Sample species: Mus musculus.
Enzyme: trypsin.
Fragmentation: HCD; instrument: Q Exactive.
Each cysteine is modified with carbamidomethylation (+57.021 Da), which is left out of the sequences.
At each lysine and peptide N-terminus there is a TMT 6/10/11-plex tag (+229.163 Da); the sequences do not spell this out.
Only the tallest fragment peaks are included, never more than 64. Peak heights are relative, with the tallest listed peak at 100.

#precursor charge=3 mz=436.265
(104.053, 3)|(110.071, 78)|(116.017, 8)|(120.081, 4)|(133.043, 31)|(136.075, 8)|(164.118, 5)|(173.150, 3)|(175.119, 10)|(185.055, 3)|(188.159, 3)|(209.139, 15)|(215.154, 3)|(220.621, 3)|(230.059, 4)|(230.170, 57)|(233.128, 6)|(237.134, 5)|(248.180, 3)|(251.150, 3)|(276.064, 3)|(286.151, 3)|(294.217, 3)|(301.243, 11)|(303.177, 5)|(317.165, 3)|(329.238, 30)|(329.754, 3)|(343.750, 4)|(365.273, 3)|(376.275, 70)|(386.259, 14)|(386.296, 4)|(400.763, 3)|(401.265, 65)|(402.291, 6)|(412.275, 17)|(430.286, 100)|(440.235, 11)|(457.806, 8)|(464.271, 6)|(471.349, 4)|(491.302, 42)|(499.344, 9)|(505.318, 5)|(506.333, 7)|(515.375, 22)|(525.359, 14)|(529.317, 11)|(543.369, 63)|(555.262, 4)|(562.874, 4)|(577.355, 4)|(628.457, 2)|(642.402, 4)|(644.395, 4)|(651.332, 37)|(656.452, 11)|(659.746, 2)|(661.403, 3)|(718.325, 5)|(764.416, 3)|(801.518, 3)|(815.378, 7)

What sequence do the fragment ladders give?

For the precursor at m/z 436.265 in charge state 3+, the neutral mass is 1305.773 Da.

y series (read from the C-terminus; start 19.018, water plus a proton):
y1 376.275: +357.257 = K(+229.16)
y2 491.302: +115.027 = D
y3 651.332: +160.030 = C(+57.02)
y4 764.416: +113.084 = L/I
Taking the last y ion from MH+ leaves 542.36 = a gap (residues unknown)

b ladder, starting at 1.007 for a proton, read from the N-terminus:
b1 329.238: +328.231 = V with the terminal +229.16
b2 430.286: +101.048 = T
b3 543.369: +113.083 = L/I
b4 656.452: +113.083 = L/I
The last b ion falls 632.32 short of MH+ minus water, which corresponds to a gap (residues unknown)

Result: VTILCDK, 1305.773 Da (calculated). The steps do not tell L from I, so the letters chosen there are not shown by the ladders.

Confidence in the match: confident
Peaks accounted for:
133.043 imm C(cam)
230.170 cleaved tag
276.064 int CD
301.243 a(1)
317.165 y(3)-H2O^2
329.238 b(1)
376.275 y(1)
402.291 a(2)
412.275 b(2)-H2O
430.286 b(2)
491.302 y(2)
515.375 a(3)
525.359 b(3)-H2O
543.369 b(3)
628.457 a(4)
651.332 y(3)
656.452 b(4)
764.416 y(4)